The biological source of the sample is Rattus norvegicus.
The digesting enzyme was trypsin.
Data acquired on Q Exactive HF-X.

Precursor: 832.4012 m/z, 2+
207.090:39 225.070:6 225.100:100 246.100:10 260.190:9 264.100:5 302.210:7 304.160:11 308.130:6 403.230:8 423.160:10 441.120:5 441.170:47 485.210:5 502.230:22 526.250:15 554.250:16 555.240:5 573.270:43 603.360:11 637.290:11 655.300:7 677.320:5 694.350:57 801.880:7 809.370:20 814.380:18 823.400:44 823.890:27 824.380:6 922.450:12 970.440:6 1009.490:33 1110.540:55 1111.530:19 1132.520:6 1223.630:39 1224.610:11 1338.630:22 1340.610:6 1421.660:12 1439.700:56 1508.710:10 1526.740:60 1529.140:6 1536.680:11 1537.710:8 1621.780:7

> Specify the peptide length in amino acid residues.
Number of residues: 14.

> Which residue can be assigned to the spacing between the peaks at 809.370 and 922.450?
That is a gap of 113.080, so it matches leucine or isoleucine (L/I) (residue mass 113.084).

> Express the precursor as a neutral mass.
Subtract 1.00728 from the m/z and multiply the result by 2: 1662.788 Da.

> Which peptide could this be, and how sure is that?
HSTDITSLDQYVER, probability 99%

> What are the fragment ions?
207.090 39 b2-H2O
225.070 6 ?
225.100 100 b2
246.100 10 ?
260.190 9 ?
264.100 5 ?
302.210 7 ?
304.160 11 y2
308.130 6 b3-H2O
403.230 8 y3
423.160 10 b4-H2O
441.120 5 ?
441.170 47 b4
485.210 5 ?
502.230 22 ?
526.250 15 ?
554.250 16 b5
555.240 5 ?
573.270 43 ?
603.360 11 ?
637.290 11 b6-H2O
655.300 7 b6
677.320 5 y5-NH3
694.350 57 y5
801.880 7 ?
809.370 20 y6
814.380 18 ?
823.400 44 prec-H2O²⁺
823.890 27 prec-NH3²⁺
824.380 6 ?
922.450 12 y7
970.440 6 b9
1009.490 33 y8
1110.540 55 y9
1111.530 19 ?
1132.520 6 ?
1223.630 39 y10
1224.610 11 ?
1338.630 22 y11
1340.610 6 ?
1421.660 12 ?
1439.700 56 y12
1508.710 10 y13-H2O
1526.740 60 y13
1529.140 6 ?
1536.680 11 ?
1537.710 8 ?
1621.780 7 ?

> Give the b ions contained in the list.
b2, b4, b5, b6 and b9.

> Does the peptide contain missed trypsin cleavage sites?
None.

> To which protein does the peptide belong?
Endoplasmin (Hsp90b1, Q66HD0), residues 517 to 530.

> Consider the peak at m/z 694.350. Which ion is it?
The ion y5 accounts for m/z 694.350: the last 5 residues (QYVER), charge 1+.